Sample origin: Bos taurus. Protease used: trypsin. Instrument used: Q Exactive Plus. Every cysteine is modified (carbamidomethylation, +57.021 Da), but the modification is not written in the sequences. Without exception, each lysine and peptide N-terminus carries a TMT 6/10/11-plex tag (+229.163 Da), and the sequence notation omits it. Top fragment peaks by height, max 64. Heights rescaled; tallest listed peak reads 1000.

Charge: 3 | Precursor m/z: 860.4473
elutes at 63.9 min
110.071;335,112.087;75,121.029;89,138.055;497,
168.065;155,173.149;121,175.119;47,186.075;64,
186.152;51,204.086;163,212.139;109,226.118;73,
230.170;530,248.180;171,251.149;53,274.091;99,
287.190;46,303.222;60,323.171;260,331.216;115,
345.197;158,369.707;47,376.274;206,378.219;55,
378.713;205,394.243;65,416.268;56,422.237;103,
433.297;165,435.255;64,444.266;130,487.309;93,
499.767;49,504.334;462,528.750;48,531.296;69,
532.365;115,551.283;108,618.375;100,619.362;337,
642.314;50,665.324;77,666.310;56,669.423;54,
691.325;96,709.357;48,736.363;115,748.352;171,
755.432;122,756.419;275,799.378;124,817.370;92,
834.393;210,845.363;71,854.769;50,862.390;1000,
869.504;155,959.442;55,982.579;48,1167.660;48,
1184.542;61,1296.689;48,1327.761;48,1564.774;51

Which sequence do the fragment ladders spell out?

A precursor at m/z 860.4473 with charge 3+ means a neutral mass of 2578.320 Da.

Reading the y ions from the C-terminus, with water plus a proton (19.018) as the start:
y1 376.274: +357.256 = K(+229.16)
y2 504.334: +128.060 = Q
y3 619.362: +115.028 = a gap consistent with D
y4 756.419: +137.057 = H
y5 869.504: +113.085 = L/I
y6 982.579: +113.075 = L/I
y8 1167.660: +185.081 = a gap that could be A + N, or G + Q
Intact peptide (MH+) less the final y ion: 1411.67 = a gap that this step does not resolve

b ladder from the N-terminus, baseline proton = 1.007:
b1 345.197: +344.190 = D with the terminal +229.16
b2 444.266: +99.069 = V
b3 531.296: +87.030 = S
b4 691.325: +160.029 = C(+57.02)
b5 748.352: +57.027 = G
b6 862.390: +114.038 = N
b7 959.442: +97.052 = P
b9 1184.542: +225.100 = a gap that could be P + Q

b 1184.542 plus y 1167.660 differs from the neutral mass plus two protons by 228.13 = a gap that this step does not resolve

So far the sequence reads DVSCGNP{225.100}{228.13}{185.081}LLH{115.028}QK, with masses in place of the unread parts. Leu and Ile weigh the same, so both are written L.

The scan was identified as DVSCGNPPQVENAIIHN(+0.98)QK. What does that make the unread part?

225.100 = PQ (calculated 225.111)
228.13 = VE (calculated 228.111)
185.081 = NA (calculated 185.080)
115.028 = N(+0.98) (calculated 115.027)
Its calculated mass is 2578.322 Da, and the precursor gives 2578.320.

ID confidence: confident, 99%
Labelled peaks:
| m/z | ion |
|---|---|
| 110.071 | Imm-H |
| 226.118 | int PQ |
| 230.170 | tag ion |
| 251.149 | int IH |
| 323.171 | int PPQ |
| 345.197 | b1 |
| 376.274 | y1 |
| 378.713 | y4^2 |
| 416.268 | a2 |
| 422.237 | int PPQV |
| 435.255 | y5^2 |
| 444.266 | b2 |
| 487.309 | y2-NH3 |
| 504.334 | y2 |
| 531.296 | b3 |
| 551.283 | int PPQVE |
| 619.362 | y3 |
| 665.324 | int PPQVEN |
| 691.325 | b4 |
| 748.352 | b5 |
| 756.419 | y4 |
| 834.393 | a6 |
| 845.363 | b6-NH3 |
| 854.769 | parent-NH3^3 |
| 862.390 | b6 |
| 869.504 | y5 |
| 959.442 | b7 |
| 982.579 | y6 |
| 1167.660 | y8 |
| 1184.542 | b9 |